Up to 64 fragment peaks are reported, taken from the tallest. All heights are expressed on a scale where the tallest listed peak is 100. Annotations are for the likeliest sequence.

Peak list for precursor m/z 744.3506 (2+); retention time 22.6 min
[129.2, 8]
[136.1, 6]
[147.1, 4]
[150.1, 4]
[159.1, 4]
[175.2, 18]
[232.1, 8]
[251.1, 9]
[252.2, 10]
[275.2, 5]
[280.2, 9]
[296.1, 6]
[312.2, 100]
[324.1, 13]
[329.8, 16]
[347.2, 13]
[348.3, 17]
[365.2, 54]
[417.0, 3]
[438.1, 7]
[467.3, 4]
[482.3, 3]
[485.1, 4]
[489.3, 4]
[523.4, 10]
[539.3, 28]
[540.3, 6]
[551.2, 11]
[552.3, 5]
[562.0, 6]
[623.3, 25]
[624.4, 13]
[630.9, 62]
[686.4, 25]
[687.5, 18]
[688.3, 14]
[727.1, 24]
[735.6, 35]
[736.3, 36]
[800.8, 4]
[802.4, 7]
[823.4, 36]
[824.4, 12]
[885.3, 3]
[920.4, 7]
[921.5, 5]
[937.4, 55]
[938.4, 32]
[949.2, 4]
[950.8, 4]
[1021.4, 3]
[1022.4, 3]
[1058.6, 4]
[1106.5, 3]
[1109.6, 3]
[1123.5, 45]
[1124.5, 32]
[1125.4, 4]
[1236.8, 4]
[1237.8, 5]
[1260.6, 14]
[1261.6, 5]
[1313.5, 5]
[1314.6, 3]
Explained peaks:
- 136.1: imm(Y)
- 159.1: imm(W)
- 175.2: y1
- 347.2: b3-H2O
- 348.3: b3-NH3
- 365.2: b3
- 482.3: y4
- 523.4: a4
- 539.3: y5
- 540.3: y5 13C
- 551.2: b4
- 552.3: b4 13C
- 630.9: y10^2+
- 686.4: y6
- 735.6: p-H2O^2+
- 736.3: p-NH3^2+
- 802.4: b6
- 823.4: y7
- 824.4: y7 13C
- 920.4: y8-NH3
- 937.4: y8
- 938.4: y8 13C
- 1106.5: y9-NH3
- 1123.5: y9
- 1124.5: y9 13C
- 1260.6: y10
- 1261.6: y10 13C
- 1313.5: b11
- 1314.6: b11 13C
What it could be:
1. LNHWNHFGSGYR [firm, 99%]
Molecular formula: C68H90N22O17
Share of listed intensity explained: 62%
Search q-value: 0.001
Taxon: Homo sapiens
Cleavage: one end was not made by the enzyme

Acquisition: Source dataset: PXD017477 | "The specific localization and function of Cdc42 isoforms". Origin (species): Homo sapiens. GFP-Trap pull-down from transfected HEK cell lysates, on-bead trypsin/LysC digestion, C18 StageTip desalting; nanoLC C18 50 cm, 100 min gradient, Orbitrap Fusion with HCD and ion-trap MS/MS; Sequest HT/Proteome Discoverer search results (.msf). Sample details: strain: HEK; material: cell lysate; extract: GFP-Trap immunoprecipitation, on-bead trypsin/LysC digest; time: 2 days after transfection. Peptides were produced with trypsin as the protease. The fragmentation method was HCD, and the measurements were made on Orbitrap Fusion. Expect fragment mass errors of up to 0.5 m/z.